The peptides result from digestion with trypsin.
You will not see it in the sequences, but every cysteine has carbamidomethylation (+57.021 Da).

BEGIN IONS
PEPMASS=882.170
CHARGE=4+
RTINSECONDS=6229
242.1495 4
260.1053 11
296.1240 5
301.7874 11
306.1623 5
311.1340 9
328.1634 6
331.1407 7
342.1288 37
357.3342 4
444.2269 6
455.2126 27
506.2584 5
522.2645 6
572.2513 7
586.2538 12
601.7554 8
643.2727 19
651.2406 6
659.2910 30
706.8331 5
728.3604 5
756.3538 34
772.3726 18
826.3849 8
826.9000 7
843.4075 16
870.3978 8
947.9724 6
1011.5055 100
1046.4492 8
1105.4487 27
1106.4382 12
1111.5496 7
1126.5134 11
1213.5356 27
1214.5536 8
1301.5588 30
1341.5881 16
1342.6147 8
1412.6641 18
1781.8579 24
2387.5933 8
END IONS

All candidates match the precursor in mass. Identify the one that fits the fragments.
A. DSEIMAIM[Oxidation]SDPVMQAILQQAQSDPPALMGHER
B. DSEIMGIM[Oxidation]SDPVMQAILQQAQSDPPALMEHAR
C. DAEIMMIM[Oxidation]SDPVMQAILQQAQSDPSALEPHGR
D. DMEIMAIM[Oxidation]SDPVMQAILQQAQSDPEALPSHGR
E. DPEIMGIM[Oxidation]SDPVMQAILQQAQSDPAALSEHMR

DPEIMGIM[Oxidation]SDPVMQAILQQAQSDPAALSEHMR, option E. Count of matched b and y ions: 0 for A, 0 for B, 0 for C, 0 for D and 19 for E.

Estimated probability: 95%
Labelled peaks: y2 +MR 306.16 | y4 +EH 572.25 | y5 +S 659.29 | y6 +L 772.37 | y7 +A 843.41 | y9 +PA 1011.51 | y9(2+) 506.26 | y10 +D 1126.51 | y13 +AQS 1412.66 | y13(2+) 706.83 | y16 +LQQ 1781.86 | y17(2+) +I 947.97 | b3 +DPE 342.13 | b4 +I 455.21 | b5 +M 586.25 | b6 +G 643.27 | b7 +I 756.35 | b10 +M[Oxidation]SD 1105.45 | b12 +PV 1301.56 | y7-NH3 826.38 | a7 728.36 | internal LQ 242.15 | internal MQ 260.11 | internal QQA 328.16 | internal MQA 331.14 | internal MQAI 444.23